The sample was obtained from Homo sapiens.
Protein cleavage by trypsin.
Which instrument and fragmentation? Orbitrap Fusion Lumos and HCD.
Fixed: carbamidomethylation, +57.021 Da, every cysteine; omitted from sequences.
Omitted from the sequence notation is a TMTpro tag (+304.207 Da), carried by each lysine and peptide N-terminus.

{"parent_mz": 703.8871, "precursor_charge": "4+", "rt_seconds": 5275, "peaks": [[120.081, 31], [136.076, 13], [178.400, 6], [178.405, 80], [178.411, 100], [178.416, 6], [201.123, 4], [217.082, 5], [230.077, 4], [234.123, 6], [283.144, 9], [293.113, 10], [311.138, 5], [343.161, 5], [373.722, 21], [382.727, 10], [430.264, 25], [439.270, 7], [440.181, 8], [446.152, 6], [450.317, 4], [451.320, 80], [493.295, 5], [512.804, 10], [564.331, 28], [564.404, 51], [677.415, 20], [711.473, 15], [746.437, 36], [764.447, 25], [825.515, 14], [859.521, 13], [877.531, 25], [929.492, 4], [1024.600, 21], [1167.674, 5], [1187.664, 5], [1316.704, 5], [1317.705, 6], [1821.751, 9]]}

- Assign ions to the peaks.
  - 451.320: y1
- 564.404: y2
- 711.473: y3
- 825.515: y4
- 1167.674: y7
- 493.295: b2
- 564.331: b3
- 677.415: b4
- 764.447: b5
- 877.531: b6
- 1024.600: b7
- 1187.664: b8
- 1316.704: b9
- 746.437: b5-H2O
- 859.521: b6-H2O
- 201.123: internal IS
- 217.082: internal SE
- 230.077: internal ND
- 283.144: internal FY-CO
- 293.113: internal YE
- 311.138: internal FY
- 343.161: internal NDL
- 440.181: internal FYE
- 446.152: internal SEND
- 120.081: imm F
- 136.076: imm Y
- 1317.705: b9 isotope

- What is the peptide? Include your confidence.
  STAISLFYELSENDLNFIK
Posterior probability: 99%

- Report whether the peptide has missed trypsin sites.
  No site was missed.

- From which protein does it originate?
  Elongation factor 2 (EEF2, P13639), residues 72 to 90.